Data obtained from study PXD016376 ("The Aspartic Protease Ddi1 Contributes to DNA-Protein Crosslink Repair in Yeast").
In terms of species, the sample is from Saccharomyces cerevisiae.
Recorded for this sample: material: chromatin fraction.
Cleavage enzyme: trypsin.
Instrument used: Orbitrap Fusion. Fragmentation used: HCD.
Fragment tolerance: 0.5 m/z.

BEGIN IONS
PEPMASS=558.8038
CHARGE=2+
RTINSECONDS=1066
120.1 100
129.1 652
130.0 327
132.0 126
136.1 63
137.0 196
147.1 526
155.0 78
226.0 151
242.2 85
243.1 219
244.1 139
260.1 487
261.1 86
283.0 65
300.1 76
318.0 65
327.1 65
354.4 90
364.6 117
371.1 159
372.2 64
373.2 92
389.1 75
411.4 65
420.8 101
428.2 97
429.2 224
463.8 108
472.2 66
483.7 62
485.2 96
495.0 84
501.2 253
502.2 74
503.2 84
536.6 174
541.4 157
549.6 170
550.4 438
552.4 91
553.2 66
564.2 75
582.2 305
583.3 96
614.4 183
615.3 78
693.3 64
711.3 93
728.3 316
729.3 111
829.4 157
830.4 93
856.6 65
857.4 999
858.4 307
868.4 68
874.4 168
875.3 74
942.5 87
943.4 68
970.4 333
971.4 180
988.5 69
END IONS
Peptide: RTNELNELK 0.98
Calculated mass: 1115.5935 Da
Intensity explained: 55%
Backbone bonds with an ion: 6 of 8
Protein match: Spindle pole body component 110 (SPC110, P32380)
Location: 302-310
Taxon: Saccharomyces cerevisiae
Peak identities: a1 129.1 | y1 147.1 | y2-H2O or b4-H2O^2+ 242.2 | y2 260.1 | y3-H2O 371.1 | y6^2+ 373.2 | y3 389.1 | b7^2+ 429.2 | b4 501.2 | b4 iso1 502.2 | y4 503.2 | parent-H2O^2+ 549.6 | b5 614.4 | b5 iso1 615.3 | b6-NH3 711.3 | b6 728.3 | b6 iso1 729.3 | a7 829.4 | b7 857.4 | b7 iso1 858.4 | y8-H2O or a8 942.5 | b8 970.4 | b8 iso1 971.4